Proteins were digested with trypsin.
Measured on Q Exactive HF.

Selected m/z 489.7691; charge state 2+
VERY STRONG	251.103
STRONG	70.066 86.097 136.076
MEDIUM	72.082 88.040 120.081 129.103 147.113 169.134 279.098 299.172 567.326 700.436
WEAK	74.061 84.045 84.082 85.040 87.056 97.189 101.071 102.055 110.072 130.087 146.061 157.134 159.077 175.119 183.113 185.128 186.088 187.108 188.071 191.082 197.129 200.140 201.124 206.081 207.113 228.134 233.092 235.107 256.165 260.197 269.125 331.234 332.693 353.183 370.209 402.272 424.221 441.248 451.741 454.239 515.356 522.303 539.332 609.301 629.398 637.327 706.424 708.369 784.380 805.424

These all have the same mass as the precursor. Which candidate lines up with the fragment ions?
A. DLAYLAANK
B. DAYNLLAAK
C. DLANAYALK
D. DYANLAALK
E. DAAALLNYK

DYANLAALK, listed as D.

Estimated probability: 0.99
Marked peaks:
m/z 251.103: a2
m/z 86.097: Imm-L/I
m/z 136.076: Imm-Y
m/z 700.436: y7
m/z 279.098: b2
m/z 147.113: y1
m/z 129.103: y1-H2O
m/z 88.040: a1
m/z 299.172: ANL internal
m/z 84.082: Imm-K-NH3
m/z 370.209: ANLA internal
m/z 331.234: y3
m/z 402.272: y4
m/z 260.197: y2
m/z 629.398: y6
m/z 130.087: y1-NH3
m/z 186.088: AN internal
m/z 515.356: y5
m/z 228.134: NL internal
m/z 157.134: LA-CO internal
m/z 185.128: LA internal
m/z 256.165: LAA internal
m/z 200.140: NL-CO internal
m/z 207.113: YA-CO internal
m/z 235.107: YA internal
m/z 87.056: Imm-N